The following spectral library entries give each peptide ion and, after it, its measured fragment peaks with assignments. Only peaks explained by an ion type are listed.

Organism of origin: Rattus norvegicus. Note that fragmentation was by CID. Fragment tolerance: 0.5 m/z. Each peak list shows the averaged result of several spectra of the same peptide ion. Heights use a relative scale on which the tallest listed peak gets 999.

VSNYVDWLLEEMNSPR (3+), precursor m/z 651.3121
[
272.20 : 358 <y2>
359.30 : 442 <y3>
464.30 : 308 <b4>
473.30 : 506 <y4>
488.30 : 270 <y8(2+)>
545.00 : 322 <y9(2+)>
563.30 : 441 <b5>
587.30 : 382 <y5-17>
604.30 : 466 <y5>
637.90 : 353 <y10(2+)>
733.40 : 323 <y6>
740.50 : 197 <b12(2+)>
841.10 : 908 <b14(2+)>
845.40 : 279 <y7-17>
862.40 : 367 <y7>
863.50 : 192 <y7 13C>
864.40 : 317 <b7>
874.60 : 999 <y14-18(2+)>
977.40 : 455 <b8>
1090.50 : 242 <b9>
]
Reliability: 0.99

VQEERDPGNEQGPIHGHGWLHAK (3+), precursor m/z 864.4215
[
711.50 : 122 <y6>
757.40 : 928 <b6>
758.30 : 269 <b6 13C>
792.30 : 257 <b21(3+)>
816.10 : 356 <b22(3+)>
844.20 : 136 <b15(2+)>
854.50 : 46 <b7>
905.50 : 123 <y8>
906.40 : 41 <y8 13C>
909.20 : 288 <y17-18(2+)>
918.20 : 999 <y17(2+)>
1042.50 : 64 <y9>
1043.50 : 34 <y9 13C>
1062.50 : 81 <b19(2+)>
1119.40 : 322 <b20(2+)>
1154.40 : 83 <b10>
1187.80 : 81 <b21(2+)>
1252.60 : 29 <y11>
1309.70 : 31 <y12>
1339.60 : 38 <b12>
1340.60 : 29 <b12 13C>
]
Reliability: 0.99

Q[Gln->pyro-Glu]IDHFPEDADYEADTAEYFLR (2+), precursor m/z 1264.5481
[
449.10 : 299 <a4>
459.20 : 138 <b4-18>
477.00 : 363 <b4>
596.20 : 443 <a5>
598.20 : 185 <y4>
624.00 : 999 <b5>
625.10 : 214 <b5 13C>
798.20 : 267 <y6>
840.00 : 193 <y14(2+)>
850.20 : 324 <b7>
899.60 : 832 <y7>
947.20 : 200 <b8-18>
965.30 : 259 <b8>
966.20 : 87 <b8 13C>
1026.50 : 318 <y17(2+)>
1036.10 : 221 <b9>
1085.20 : 214 <y9>
1151.00 : 498 <b10>
1152.40 : 470 <y19(2+)>
1214.40 : 209 <y10>
1314.40 : 347 <b11>
1377.40 : 549 <y11>
1492.50 : 156 <y12>
1493.30 : 178 <y12 13C>
1563.60 : 881 <y13>
1564.70 : 416 <y13 13C>
1930.70 : 200 <b17>
]
Reliability: 0.99